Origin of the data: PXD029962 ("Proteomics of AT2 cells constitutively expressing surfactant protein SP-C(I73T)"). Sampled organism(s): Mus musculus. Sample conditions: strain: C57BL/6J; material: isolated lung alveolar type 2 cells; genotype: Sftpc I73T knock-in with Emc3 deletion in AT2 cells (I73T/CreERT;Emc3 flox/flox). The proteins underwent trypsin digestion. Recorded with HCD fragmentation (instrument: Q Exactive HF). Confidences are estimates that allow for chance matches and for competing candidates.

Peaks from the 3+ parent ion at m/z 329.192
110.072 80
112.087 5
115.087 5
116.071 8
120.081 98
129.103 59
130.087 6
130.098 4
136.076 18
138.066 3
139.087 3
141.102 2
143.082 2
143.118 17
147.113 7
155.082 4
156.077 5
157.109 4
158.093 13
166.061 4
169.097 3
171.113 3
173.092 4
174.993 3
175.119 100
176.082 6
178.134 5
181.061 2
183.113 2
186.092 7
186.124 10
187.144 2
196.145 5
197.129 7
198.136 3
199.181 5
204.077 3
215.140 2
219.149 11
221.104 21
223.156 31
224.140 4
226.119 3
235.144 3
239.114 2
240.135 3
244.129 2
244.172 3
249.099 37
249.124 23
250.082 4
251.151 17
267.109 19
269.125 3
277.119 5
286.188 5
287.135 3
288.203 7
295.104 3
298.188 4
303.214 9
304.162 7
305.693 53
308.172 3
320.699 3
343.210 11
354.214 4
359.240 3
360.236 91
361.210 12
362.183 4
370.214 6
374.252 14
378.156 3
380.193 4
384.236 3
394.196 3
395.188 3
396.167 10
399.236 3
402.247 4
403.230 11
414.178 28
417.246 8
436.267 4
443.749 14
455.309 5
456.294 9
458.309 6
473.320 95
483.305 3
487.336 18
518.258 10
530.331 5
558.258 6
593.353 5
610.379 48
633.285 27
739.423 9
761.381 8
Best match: VFEHIGKR
How sure: 99%
Theoretical neutral mass: 984.5505 Da
Cleavages seen: 7 of 7
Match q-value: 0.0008
Neutral mass: 984.554 Da
Assigned peaks:
110.07 Imm-H
112.09 Imm-R-NH3
120.08 Imm-F
143.12 internal IG-CO
157.11 y1-H2O
158.09 y1-NH3
171.11 internal IG
175.12 y1
186.12 internal GK
219.15 a2
223.16 internal HI-CO
239.11 internal EH-CO
249.10 internal EH-H2O
249.12 internal FE-CO
251.15 internal HI
267.11 internal EH
277.12 internal FE
286.19 y2-NH3
303.21 y2
305.69 y5^2
308.17 internal HIG
343.21 y3-NH3
360.24 y3
361.21 y6-H2O^2
362.18 internal EHI-H2O
370.21 y6^2
380.19 internal EHI
396.17 internal FEH-H2O
414.18 internal FEH
436.27 internal HIGK
443.75 y7^2
455.31 y4-H2O
456.29 y4-NH3
473.32 y4
593.35 y5-NH3
610.38 y5
739.42 y6